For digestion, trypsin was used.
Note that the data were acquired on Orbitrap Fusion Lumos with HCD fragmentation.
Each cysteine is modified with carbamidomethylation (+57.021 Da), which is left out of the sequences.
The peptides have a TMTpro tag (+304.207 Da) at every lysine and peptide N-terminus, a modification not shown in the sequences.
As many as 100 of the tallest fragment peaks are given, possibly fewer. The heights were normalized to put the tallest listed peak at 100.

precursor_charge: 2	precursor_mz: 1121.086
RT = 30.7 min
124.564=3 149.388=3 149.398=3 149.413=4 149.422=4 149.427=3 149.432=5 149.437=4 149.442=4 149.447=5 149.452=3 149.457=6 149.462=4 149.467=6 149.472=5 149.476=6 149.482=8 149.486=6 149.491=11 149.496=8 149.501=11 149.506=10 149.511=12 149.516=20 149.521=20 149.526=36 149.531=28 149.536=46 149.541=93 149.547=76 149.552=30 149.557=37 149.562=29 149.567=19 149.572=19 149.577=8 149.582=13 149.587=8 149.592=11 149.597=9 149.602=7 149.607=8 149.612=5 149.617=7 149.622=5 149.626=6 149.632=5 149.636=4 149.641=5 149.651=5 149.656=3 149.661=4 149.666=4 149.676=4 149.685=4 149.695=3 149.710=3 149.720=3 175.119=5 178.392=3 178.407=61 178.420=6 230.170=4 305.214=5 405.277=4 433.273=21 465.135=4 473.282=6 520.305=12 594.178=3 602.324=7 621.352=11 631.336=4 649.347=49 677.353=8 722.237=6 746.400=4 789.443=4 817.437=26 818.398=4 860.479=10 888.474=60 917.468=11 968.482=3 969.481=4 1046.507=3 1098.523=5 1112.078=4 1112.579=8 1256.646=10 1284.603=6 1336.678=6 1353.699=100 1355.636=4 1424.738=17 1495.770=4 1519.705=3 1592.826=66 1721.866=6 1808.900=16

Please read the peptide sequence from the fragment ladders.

Precursor m/z 1121.086, charge 2+, neutral mass 2240.157 Da.

y series, read from the C-terminus, starting from water plus a proton (19.018):
y1 175.119: +156.101 = R
y 473.282: +298.163 = an unresolved gap
y 602.324: +129.042 = E
y 818.398: +216.074 = a gap, perhaps D + T, or E + S
y 917.468: +99.070 = V
y 1046.507: +129.039 = E
y 1256.646: +210.139 = a gap, perhaps L/I + P
y 1353.699: +97.053 = P
y 1424.738: +71.039 = A
y 1495.770: +71.032 = A
y 1592.826: +97.056 = P
y 1721.866: +129.040 = E
y 1808.900: +87.034 = S
The last y ion falls 432.26 short of MH+, which corresponds to Q with the terminal +304.21

Series: b; read from: N-terminus; start: a proton (1.007):
b1 433.273: +432.266 = Q with the terminal +304.21
b2 520.305: +87.032 = S
b3 649.347: +129.042 = E
b4 746.400: +97.053 = P
b5 817.437: +71.037 = A
b6 888.474: +71.037 = A

Together the steps give QSEPAAP[gap 210.139]EV[gap 216.074]E[gap 298.163]R, with each open stretch written as its mass.

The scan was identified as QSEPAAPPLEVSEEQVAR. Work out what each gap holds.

The gap of 210.139 is PL, calculated 210.137.
The gap of 216.074 is SE, calculated 216.075.
The gap of 298.163 is QVA, calculated 298.164.
Calculated mass 2240.161 Da; observed 2240.157 Da.

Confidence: very high, 99%
Ions assigned: 1353.699 is y12 | 1592.826 is y15 | 888.474 is b6 | 649.347 is b3 | 817.437 is b5 | 433.273 is b1 | 1424.738 is y13 | 1808.900 is y17 | 520.305 is b2 | 621.352 is a3 | 917.468 is y8 | 1256.646 is y11 | 860.479 is a6 | 1112.579 is precursor-NH3 2+ | 677.353 is y12 2+ | 602.324 is y5 | 1721.866 is y16 | 473.282 is y4 | 1336.678 is y12-NH3 | 175.119 is y1 | 305.214 is cleaved tag | 746.400 is b4 | 631.336 is b3-H2O | 1112.078 is precursor-H2O 2+ | 1495.770 is y14 | 405.277 is a1 | 818.398 is y7 | 789.443 is a5 | 1046.507 is y9